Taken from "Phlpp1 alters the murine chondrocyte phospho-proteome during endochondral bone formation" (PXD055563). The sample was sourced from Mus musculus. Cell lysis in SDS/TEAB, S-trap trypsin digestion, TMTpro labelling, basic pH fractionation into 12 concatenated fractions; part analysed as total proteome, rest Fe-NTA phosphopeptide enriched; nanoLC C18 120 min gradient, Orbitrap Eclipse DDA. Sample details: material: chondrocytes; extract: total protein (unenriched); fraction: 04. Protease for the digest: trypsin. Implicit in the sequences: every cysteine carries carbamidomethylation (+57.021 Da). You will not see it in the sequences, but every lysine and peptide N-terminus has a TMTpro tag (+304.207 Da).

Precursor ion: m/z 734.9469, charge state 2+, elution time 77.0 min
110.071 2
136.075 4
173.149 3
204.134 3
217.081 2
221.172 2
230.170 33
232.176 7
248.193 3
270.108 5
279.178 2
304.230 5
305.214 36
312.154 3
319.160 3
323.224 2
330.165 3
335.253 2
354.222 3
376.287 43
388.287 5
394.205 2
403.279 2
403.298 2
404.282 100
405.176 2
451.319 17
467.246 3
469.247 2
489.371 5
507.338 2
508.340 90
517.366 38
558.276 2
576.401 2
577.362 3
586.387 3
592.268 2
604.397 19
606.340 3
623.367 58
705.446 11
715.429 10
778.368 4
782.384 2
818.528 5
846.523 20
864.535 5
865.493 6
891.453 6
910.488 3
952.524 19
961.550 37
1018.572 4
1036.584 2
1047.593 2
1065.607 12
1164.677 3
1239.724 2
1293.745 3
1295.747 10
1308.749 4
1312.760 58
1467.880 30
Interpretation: VISELN[+0.9840]GK, secure, 99%
Modifications: deamidation on N6
Monoisotopic mass: 1467.8794 Da
Stretches of unproven order: E4-L5
Fragment matches:
- internal SE, 217.081
- tag ion, 305.214
- internal ISE-H2O, 312.154
- internal ISE, 330.165
- a1, 376.287
- b1, 404.282
- y1, 451.319
- a2, 489.371
- y2, 508.340
- b2, 517.366
- a3, 576.401
- b3-H2O, 586.387
- b3, 604.397
- y3-NH3, 606.340
- y3, 623.367
- b4-H2O, 715.429
- a5, 818.528
- b5, 846.523
- y5, 865.493
- y6, 952.524
- b6, 961.550
- b7, 1018.572
- y7-H2O, 1047.593
- y7, 1065.607